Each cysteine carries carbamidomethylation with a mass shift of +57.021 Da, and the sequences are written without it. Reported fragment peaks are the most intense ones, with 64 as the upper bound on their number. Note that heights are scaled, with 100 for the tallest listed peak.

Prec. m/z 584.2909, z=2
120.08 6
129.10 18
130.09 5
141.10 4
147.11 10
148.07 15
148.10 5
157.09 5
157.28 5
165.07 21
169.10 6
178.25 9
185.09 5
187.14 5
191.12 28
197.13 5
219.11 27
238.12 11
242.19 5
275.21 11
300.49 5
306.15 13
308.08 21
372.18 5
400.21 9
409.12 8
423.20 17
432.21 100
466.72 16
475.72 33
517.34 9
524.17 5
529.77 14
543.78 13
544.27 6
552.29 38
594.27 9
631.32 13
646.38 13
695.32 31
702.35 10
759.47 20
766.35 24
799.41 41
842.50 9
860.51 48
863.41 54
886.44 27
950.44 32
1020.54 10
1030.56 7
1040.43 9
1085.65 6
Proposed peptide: M[+15.9949]CTIEELKK
P(correct): 99%
Molecular formula: C48H86N12O17S2 | Precursor mass error: -0.2 ppm | Observed mass: 1166.567 Da | Residues whose order the peaks leave open: E6-L7
Peak labels: 129.10 (y1-H2O); 130.09 (y1-NH3); 147.11 (y1); 275.21 (y2); 308.08 (b2); 409.12 (b3); 517.34 (y4); 552.29 (parent-CH4SO^2); 646.38 (y5); 759.47 (y6); 842.50 (y7-H2O); 860.51 (y7); 1020.54 (y8)
Likely also present: AFSPATM[+15.9949]NTGR, charge 2, m/z 584.77; its peaks: 219.11 (b2); 306.15 (b3); 594.27 (y5); 695.32 (y6); 766.35 (y7); 863.41 (y8); 950.44 (y9)

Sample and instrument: Taxon: Caenorhabditis elegans. Experimental condition: material: whole body; genotype: wild type; treatment: Escherichia coli OP50 (control); time: 12 h post L4 (young adult); medium: peptone-free medium plates. enzyme=trypsin. The instrument was Orbitrap Fusion Lumos, and the fragmentation method was HCD.